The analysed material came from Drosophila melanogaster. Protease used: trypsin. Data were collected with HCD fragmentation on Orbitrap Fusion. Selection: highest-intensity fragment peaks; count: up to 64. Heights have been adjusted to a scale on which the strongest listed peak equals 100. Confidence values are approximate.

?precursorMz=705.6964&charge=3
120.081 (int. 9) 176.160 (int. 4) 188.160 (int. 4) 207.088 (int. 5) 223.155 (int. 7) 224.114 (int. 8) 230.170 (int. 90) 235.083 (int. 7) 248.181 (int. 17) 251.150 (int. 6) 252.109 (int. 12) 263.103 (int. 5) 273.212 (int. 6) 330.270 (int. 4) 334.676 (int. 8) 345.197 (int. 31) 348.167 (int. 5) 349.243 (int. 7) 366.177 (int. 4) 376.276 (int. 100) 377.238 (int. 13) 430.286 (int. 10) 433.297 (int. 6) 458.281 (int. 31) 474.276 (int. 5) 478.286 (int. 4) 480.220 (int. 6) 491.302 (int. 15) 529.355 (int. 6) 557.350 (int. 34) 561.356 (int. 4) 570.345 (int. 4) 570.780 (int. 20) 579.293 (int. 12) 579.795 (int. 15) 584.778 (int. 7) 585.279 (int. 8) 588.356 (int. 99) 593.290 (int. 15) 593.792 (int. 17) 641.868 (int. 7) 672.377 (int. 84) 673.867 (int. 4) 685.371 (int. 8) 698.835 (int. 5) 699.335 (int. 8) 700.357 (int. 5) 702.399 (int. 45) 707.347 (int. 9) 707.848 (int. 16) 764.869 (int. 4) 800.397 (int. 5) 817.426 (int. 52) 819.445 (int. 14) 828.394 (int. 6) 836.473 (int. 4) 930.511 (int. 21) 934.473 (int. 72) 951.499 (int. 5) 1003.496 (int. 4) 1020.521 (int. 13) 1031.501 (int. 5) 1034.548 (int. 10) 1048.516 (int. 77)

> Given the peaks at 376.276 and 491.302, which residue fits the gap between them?
Difference 115.026, in line with aspartate (D) (residue mass 115.027).

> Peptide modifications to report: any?
Yes, the following: a TMT 6/10/11-plex tag on the N-terminus and a TMT 6/10/11-plex tag on K14.

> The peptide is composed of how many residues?
The peptide has 14 residues.

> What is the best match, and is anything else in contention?
[+229.1629]-DLVDFDNHLDNPDK[+229.1629] - 0.99

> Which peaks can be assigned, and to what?
  376.28 y1
  491.30 y2
  588.36 y3
  702.40 y4
  817.43 y5
  930.51 y6
  345.20 b1
  458.28 b2
  557.35 b3
  672.38 b4
  819.45 b5
  934.47 b6
  1048.52 b7
  593.29 b8++
  707.35 b10++
  474.28 y2-NH3
  570.35 y3-H2O
  685.37 y4-NH3
  800.40 y5-NH3
  584.78 b8-NH3++
  698.84 b10-NH3++
  430.29 a2
  529.36 a3
  1020.52 a7
  223.16 int. HL-CO
  224.11 int. NH-CO
  251.15 int. HL
  252.11 int. NH
  263.10 int. DF
  366.18 int. HLD
  480.22 int. DNHL
  120.08 F immonium
  230.17 whole tag
  585.28 b8-NH3++ isotope
  593.79 b8++ isotope
  699.34 b10-NH3++ isotope

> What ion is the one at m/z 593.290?
m/z 593.290 is identified as b8++, representing the first 8 residues (DLVDFDNH), charge 2+.

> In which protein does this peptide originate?
ER membrane protein complex subunit 8/9 homolog (EMC8-9, Q9W1Y1), residues 172 to 185.